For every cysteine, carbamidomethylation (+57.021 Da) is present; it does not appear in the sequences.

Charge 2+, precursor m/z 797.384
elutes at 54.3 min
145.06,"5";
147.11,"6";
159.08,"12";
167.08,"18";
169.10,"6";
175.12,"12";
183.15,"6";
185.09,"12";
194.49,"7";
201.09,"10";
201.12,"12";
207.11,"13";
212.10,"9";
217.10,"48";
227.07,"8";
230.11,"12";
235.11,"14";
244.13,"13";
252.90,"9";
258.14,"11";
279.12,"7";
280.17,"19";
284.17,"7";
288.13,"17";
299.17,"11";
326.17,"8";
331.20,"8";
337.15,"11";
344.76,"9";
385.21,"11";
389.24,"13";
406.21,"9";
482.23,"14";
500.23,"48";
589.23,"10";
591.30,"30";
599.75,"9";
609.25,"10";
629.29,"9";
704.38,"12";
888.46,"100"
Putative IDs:
- FSAEDGVPSISDIEK - 90%
Modifications: none | Molecular formula: C69H108N16O27 | Calculated mass: 1592.7570 Da | Intensity explained: 65% | Protein match: Omega-hydroxypalmitate O-feruloyl transferase (MMYC01_204046, A0A175VTY6) | Protein positions: 101-115 | Organism: Madurella mycetomatis | Order not shown by the fragments: F1-S2, A3-V7, P8-S9, S11-D12, I13-E14
Peak assignments: y1 +K = 147.11, y3 +IE = 389.24, y5 +SD = 591.30, y6 +I = 704.38, y8 +PS = 888.46, b2 +FS = 235.11, y2-18 = 258.14, b2-18 = 217.10, b3-18 = 288.13, b6-18 = 589.23, a2 = 207.11, internal SA = 159.08, internal PS-18 = 167.08, internal PS = 185.09, internal AE = 201.09, internal SI = 201.12, internal PSIS = 385.21, internal PSISD = 500.23

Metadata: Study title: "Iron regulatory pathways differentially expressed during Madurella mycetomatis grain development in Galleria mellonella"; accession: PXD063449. The biological source of the sample is Madurella mycetomatis. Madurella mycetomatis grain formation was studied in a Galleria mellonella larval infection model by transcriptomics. Digestion protease: trypsin. Acquired on Q Exactive with HCD.